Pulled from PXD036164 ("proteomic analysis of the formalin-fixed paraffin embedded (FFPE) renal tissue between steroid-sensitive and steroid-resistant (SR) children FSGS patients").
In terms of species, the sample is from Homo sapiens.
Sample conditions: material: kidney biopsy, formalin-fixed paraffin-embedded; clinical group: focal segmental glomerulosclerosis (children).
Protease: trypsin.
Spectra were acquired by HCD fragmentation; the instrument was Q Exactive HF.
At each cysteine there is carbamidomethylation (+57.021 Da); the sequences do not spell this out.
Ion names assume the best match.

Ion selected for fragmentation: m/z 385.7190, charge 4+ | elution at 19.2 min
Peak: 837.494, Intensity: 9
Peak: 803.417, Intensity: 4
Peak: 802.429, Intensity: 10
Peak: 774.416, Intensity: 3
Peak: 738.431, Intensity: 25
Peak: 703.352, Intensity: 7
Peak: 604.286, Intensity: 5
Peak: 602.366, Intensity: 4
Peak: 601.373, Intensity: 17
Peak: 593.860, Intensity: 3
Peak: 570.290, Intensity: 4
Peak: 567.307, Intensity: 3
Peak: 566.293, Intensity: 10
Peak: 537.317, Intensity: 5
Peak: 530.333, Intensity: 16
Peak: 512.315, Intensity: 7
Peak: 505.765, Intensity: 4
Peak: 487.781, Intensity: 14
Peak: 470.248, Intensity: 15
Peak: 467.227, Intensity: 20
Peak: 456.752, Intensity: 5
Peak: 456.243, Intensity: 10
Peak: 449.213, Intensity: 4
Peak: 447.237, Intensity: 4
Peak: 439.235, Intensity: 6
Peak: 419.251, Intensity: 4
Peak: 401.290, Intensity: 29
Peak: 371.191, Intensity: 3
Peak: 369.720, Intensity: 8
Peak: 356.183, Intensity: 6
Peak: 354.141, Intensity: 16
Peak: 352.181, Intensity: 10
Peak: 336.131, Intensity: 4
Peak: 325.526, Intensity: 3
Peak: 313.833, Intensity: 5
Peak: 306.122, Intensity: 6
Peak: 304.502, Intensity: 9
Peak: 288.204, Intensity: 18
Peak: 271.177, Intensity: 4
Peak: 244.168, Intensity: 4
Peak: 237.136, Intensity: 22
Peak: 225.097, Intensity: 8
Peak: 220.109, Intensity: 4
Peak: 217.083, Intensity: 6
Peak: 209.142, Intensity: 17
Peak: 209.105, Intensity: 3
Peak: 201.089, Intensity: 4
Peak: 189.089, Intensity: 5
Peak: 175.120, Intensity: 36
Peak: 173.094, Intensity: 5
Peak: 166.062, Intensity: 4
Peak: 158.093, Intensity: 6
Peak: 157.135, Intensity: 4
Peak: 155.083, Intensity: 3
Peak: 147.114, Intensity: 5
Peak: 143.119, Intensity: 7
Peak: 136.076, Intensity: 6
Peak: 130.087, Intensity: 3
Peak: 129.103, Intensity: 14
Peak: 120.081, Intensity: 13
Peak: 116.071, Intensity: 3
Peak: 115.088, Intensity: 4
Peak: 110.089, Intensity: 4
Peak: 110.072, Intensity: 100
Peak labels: 175.120 [y1], 288.204 [y2], 401.290 [y3], 530.333 [y4], 601.373 [y5], 738.431 [y6], 369.720 [y6 2+], 837.494 [y7], 419.251 [y7 2+], 487.781 [y8 2+], 325.526 [y8 3+], 537.317 [y9 2+], 593.860 [y10 2+], 225.097 [b2], 354.141 [b3], 467.227 [b4], 566.293 [b5], 703.352 [b6], 352.181 [b6 2+], 802.429 [b7], 470.248 [b8 2+], 313.833 [b8 3+], 505.765 [b9 2+], 570.290 [b10 2+], 158.093 [y1-NH3], 271.177 [y2-NH3], 512.315 [y4-H2O], 336.131 [b3-H2O], 449.213 [b4-H2O], 439.235 [a4], 173.094 [int(AE-CO)], 189.089 [int(SE-CO)], 201.089 [int(AE)], 209.105 [int(HA)], 209.142 [int(VH-CO)], 217.083 [int(SE)], 237.136 [int(VH)], 110.072 [imm. H]
Interpretation: HSELVHVHAELLR (near certain)
Formula: C68H110N22O19 | Error: +9.8 ppm | Intensity explained: 78% | Bonds covered: 11 of 12 | Observed mass: 1538.847 Da